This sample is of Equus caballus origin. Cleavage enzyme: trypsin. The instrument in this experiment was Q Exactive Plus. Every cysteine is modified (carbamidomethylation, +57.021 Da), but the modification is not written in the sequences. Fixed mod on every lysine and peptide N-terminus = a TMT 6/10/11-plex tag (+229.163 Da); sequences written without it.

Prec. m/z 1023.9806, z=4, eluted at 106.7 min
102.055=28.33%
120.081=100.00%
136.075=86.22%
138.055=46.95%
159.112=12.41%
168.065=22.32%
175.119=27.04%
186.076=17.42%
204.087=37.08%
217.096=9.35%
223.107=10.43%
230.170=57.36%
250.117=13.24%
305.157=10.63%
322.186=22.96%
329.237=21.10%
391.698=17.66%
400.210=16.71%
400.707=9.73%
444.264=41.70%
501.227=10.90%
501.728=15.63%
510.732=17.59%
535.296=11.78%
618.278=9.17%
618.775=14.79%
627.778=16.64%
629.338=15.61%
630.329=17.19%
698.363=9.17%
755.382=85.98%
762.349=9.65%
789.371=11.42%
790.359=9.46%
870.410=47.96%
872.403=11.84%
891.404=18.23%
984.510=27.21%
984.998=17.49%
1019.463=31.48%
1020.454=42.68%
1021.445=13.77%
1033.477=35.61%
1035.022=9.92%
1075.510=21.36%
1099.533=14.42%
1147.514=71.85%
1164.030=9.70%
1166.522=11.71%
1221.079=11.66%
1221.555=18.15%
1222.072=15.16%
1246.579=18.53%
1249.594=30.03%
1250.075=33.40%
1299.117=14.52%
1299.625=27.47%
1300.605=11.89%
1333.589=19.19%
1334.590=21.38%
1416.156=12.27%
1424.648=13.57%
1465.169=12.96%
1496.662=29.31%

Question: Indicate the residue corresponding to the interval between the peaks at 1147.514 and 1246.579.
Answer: They sit 99.065 apart, and that matches valine (V) (residue mass 99.068).

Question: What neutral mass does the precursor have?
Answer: Taking the proton mass 1.00728 off the m/z and then multiplying by 4 gives 4091.893 Da.

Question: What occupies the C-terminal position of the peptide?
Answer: R, that is, arginine.

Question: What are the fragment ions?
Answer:
175.119	y1 +R
322.186	y2 +F
535.296	y4 +NV
698.363	y5 +Y
755.382	y6 +G
870.410	y7 +D
1033.477	y8 +Y
1147.514	y9 +N
1246.579	y10 +V
1496.662	y12 +YS
329.237	b1 +V
629.338	b4 +NGE
789.371	b5 +C
1019.463	b7 +TE
1166.522	b8 +F
1221.079	b18++
1249.594	b19++ +G
1299.117	b20++ +V
305.157	y2-NH3
872.403	b6-H2O
1465.169	b23-NH3++
102.055	immonium E
120.081	immonium F
136.075	immonium Y
230.170	whole tag
1299.625	b20++ isotope

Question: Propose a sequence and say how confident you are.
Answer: VNGECTEFSAVADKTEEDGVYSVNYDGYNVFR
Assignment confidence: very high, 99%
Other contenders: -

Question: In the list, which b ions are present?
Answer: b1, b4, b5, b7, b8, b18, b19 and b20.